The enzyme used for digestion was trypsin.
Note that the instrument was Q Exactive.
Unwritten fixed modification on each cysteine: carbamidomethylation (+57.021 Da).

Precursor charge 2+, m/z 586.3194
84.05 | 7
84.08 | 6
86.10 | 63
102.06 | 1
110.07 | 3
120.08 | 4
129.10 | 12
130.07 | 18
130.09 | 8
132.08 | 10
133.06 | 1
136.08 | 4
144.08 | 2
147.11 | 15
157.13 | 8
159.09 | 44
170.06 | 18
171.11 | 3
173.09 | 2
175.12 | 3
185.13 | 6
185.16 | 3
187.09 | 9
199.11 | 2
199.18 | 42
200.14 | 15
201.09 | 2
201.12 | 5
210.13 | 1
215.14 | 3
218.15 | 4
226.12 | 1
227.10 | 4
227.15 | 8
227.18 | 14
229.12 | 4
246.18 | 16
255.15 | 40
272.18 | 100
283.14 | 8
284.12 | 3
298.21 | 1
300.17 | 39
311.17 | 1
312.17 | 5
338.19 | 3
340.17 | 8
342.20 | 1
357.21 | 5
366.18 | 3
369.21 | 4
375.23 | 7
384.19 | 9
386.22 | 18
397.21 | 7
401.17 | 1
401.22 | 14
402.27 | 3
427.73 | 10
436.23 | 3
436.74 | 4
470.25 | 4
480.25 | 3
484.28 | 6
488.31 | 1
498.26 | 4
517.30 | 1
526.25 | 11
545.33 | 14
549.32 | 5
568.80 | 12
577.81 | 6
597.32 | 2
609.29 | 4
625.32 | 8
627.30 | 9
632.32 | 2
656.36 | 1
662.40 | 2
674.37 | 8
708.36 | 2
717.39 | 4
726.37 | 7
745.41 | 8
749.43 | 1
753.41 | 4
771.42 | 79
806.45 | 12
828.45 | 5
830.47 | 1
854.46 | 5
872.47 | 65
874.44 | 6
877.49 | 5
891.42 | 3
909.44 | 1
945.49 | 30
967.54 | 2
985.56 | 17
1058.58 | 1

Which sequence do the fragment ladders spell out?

A precursor at m/z 586.3194 with charge 2+ means a neutral mass of 1170.624 Da.

Reading the y ions from the C-terminus, with water plus a proton (19.018) as the start:
y1 147.11: +128.09 = K
y2 246.18: +99.07 = V
y3 375.23: +129.05 = E
y4 488.31: +113.08 = L/I
y5 545.33: +57.02 = G
y6 674.37: +129.04 = E
y7 771.42: +97.05 = P
y8 872.47: +101.05 = T
y9 985.56: +113.09 = L/I
Delta (MH+ - last y): 186.07 = W

b ladder (N-terminus first), start = proton (1.007):
b2 300.17: +299.16 = possibly L/I + W (order not shown)
b3 401.22: +101.05 = T

The assignment is WLTPEGIEVK, and calculation gives its mass as 1170.628 Da. Note that the steps do not separate L from I.

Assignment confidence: high, 99%
Ions assigned: immonium E-H2O at 84.05 | immonium K-NH3 at 84.08 | immonium L/I at 86.10 | immonium E at 102.06 | y1-H2O at 129.10 | y1-NH3 at 130.09 | y1 at 147.11 | immonium W at 159.09 | int(GI) at 171.11 | int(TP) at 199.11 | int(EV-CO) at 201.12 | int(LT) at 215.14 | int(PE) at 227.10 | int(EV) at 229.12 | y2 at 246.18 | a2 at 272.18 | int(PEG) at 284.12 | b2 at 300.17 | int(IEV) at 342.20 | y3-H2O at 357.21 | y3 at 375.23 | y7++ at 386.22 | int(PEGI) at 397.21 | b3 at 401.22 | y8-H2O++ at 427.73 | y8++ at 436.74 | y9-H2O++ at 484.28 | y4 at 488.31 | int(PEGIE) at 526.25 | y5 at 545.33 | prec-NH3++ at 577.81 | int(PEGIEV) at 625.32 | y6-H2O at 656.36 | y6 at 674.37 | y7-H2O at 753.41 | y7 at 771.42 | y8-H2O at 854.46 | y8 at 872.47 | y9-H2O at 967.54 | y9 at 985.56